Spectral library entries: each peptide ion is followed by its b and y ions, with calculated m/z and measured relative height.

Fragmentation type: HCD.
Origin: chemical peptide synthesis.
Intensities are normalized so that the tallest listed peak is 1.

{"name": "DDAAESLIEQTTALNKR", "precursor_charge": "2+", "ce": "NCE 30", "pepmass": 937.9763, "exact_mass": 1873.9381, "peaks": {"175.119": [0.21, "y1+"],"231.061": [0.15, "b2+"],"302.098": [0.53, "b3+"],"303.214": [0.06, "y2+"],"373.135": [0.29, "b4+"],"417.257": [0.15, "y3+"],"502.178": [0.16, "b5+"],"530.341": [0.11, "y4+"],"589.210": [0.18, "b6+"],"601.378": [0.16, "y5+"],"687.391": [0.15, "y12++"],"702.294": [0.17, "b7+"],"702.426": [0.20, "y6+"],"751.912": [0.07, "y13++"],"787.431": [0.08, "y14++"],"803.473": [0.30, "y7+"],"815.378": [0.15, "b8+"],"822.949": [0.18, "y15++"],"931.532": [0.39, "y8+"],"1060.575": [1.00, "y9+"],"1173.659": [0.77, "y10+"],"1286.743": [0.18, "y11+"],"1373.775": [0.38, "y12+"],"1502.817": [0.12, "y13+"]}}

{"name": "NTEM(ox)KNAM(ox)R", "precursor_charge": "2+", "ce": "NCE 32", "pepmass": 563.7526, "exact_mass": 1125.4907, "peaks": {"175.119": [0.48, "y1+"],"216.098": [0.95, "b2+"],"318.168": [0.04, "y5++"],"322.154": [0.18, "y2+"],"345.140": [0.22, "b3+"],"391.686": [0.33, "y6++"],"393.191": [0.27, "y3+"],"456.207": [0.33, "y7++"],"492.176": [0.10, "b4+"],"506.731": [0.67, "y8++"],"507.234": [1.00, "y4+"],"620.271": [0.05, "b5+"],"635.329": [0.60, "y5+"],"782.365": [0.39, "y6+"],"911.407": [0.46, "y7+"]}}

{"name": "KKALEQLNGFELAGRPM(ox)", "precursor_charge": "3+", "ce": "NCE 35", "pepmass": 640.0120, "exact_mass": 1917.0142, "peaks": {"129.102": [0.83, "b2++"],"166.053": [0.83, "y1+"],"257.197": [0.09, "b2+"],"263.106": [0.29, "y2+"],"328.234": [0.05, "b3+"],"441.318": [0.07, "b4+"],"476.229": [0.67, "y4+"],"491.788": [0.04, "b9++"],"547.266": [1.00, "y5+"],"570.361": [0.10, "b5+"],"629.843": [0.07, "b11++"],"660.350": [0.69, "y6+"],"686.385": [0.08, "b12++"],"698.420": [0.13, "b6+"],"750.414": [0.06, "b14++"],"789.392": [0.46, "y7+"],"811.504": [0.12, "b7+"],"925.547": [0.05, "b8+"],"936.461": [0.05, "y8+"],"982.568": [0.11, "b9+"],"993.482": [0.13, "y9+"],"1107.525": [0.04, "y10+"],"1258.679": [0.05, "b11+"]}}

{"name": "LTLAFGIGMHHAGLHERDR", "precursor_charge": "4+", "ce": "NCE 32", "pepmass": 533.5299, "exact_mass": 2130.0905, "peaks": {"175.119": [0.34, "y1+"],"215.139": [0.52, "b2+"],"223.627": [0.02, "y3++"],"290.146": [0.01, "y2+"],"328.223": [0.01, "b3+"],"364.188": [0.01, "y9+++"],"399.260": [0.02, "b4+"],"409.875": [0.05, "y10+++"],"441.731": [0.02, "y7++"],"446.247": [0.02, "y3+"],"453.555": [0.02, "y11+++"],"472.562": [0.16, "y12+++"],"477.249": [0.12, "y8++"],"510.257": [0.20, "y13+++"],"529.264": [0.53, "y14+++"],"545.779": [0.28, "y9++"],"578.286": [0.92, "y15+++"],"601.966": [0.39, "y16+++"],"614.308": [0.32, "y10++"],"639.660": [0.11, "y17+++"],"679.828": [0.11, "y11++"],"708.339": [1.00, "y12++"],"712.349": [0.02, "y5+"],"764.881": [0.18, "y13++"],"793.392": [0.84, "y14++"],"866.926": [0.49, "y15++"],"902.445": [0.39, "y16++"]}}

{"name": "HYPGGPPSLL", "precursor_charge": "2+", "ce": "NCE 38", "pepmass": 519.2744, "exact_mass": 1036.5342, "peaks": {"132.102": [0.16, "y1+"],"245.186": [0.10, "y2+"],"256.616": [0.01, "b5++"],"301.130": [0.38, "b2+"],"305.143": [0.12, "b6++"],"353.669": [0.02, "b7++"],"397.185": [0.01, "b8++"],"429.271": [0.03, "y4+"],"455.204": [0.04, "b4+"],"512.225": [1.00, "b5+"],"526.324": [0.04, "y5+"],"609.278": [0.08, "b6+"],"706.331": [0.01, "b7+"],"793.363": [0.15, "b8+"],"906.447": [0.03, "b9+"]}}

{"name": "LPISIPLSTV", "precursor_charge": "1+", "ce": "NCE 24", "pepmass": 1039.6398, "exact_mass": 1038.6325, "peaks": {"211.144": [0.03, "b2+"],"306.166": [0.01, "y3+"],"324.228": [0.02, "b3+"],"411.260": [0.11, "b4+"],"516.303": [1.00, "y5+"],"524.344": [0.42, "b5+"],"621.397": [0.02, "b6+"],"629.387": [0.05, "y6+"],"716.419": [0.05, "y7+"],"734.481": [0.09, "b7+"],"821.513": [0.08, "b8+"],"829.503": [0.01, "y8+"],"922.561": [0.07, "b9+"],"926.556": [0.02, "y9+"]}}

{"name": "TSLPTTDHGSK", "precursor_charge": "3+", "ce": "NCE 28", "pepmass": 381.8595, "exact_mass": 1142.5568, "peaks": {"147.113": [0.15, "y1+"],"189.087": [0.16, "b2+"],"291.166": [0.04, "y3+"],"373.177": [0.03, "y7++"],"421.704": [1.00, "y8++"],"428.225": [0.15, "y4+"],"478.246": [0.15, "y9++"],"543.252": [0.04, "y5+"],"644.300": [0.13, "y6+"],"745.348": [0.22, "y7+"],"842.400": [0.16, "y8+"]}}